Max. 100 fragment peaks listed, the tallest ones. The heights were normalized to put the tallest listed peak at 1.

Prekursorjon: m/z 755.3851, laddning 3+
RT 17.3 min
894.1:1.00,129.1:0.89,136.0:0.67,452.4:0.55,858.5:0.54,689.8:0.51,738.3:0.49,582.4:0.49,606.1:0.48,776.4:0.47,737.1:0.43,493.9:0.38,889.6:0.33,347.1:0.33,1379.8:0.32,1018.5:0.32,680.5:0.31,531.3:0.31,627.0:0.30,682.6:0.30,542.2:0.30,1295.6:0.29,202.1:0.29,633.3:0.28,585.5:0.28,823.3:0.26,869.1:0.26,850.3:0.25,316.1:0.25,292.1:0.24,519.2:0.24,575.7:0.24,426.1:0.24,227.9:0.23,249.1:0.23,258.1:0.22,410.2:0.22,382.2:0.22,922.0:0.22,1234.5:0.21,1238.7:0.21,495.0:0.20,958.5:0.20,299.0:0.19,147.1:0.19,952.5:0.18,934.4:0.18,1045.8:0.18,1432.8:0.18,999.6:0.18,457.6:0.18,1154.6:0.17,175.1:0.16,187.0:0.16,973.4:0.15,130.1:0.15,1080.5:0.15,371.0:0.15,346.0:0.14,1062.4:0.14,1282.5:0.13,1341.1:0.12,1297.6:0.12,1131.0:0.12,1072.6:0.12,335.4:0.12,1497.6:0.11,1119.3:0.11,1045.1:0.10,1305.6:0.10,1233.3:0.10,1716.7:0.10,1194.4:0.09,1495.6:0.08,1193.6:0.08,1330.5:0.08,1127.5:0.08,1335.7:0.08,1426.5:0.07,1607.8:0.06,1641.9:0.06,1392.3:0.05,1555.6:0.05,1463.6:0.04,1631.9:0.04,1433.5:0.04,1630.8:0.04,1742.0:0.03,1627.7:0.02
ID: VSYKAPSVHGGYGGQGISVSSAR
Match confidence: 99%
Modified residues: none | Molecular formula: C98H154N30O32 | Monoisotopic mass: 2263.1345 Da
Matched peaks:
* 175.1 = y1+
* 519.2 = y5+
* 606.1 = y6+
* 776.4 = y8+
* 1018.5 = y11+
* 1238.7 = y13+
* 1295.6 = y14+
* 1432.8 = y15+
* 858.5 = y18++
* 894.1 = y19++
* 187.0 = b2+
* 542.2 = b11++
* 1045.8 = b22++
* 316.1 = y3-NH3+
* 531.3 = b5-H2O+
* 952.5 = b9-NH3+
* 1641.9 = b17-NH3+
* 1630.8 = a17+
* 136.0 = Y immonium

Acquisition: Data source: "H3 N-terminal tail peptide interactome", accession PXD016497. Taxonomy: Xenopus laevis. Conditions of this sample: material: egg extract; extract: biotinylated H3.3 N-terminal tail peptide pull-down, streptavidin beads. Peptides were produced with trypsin as the protease. Fragmentation: HCD; instrument: Orbitrap Fusion. Fragment m/z values are accurate only to about 0.5.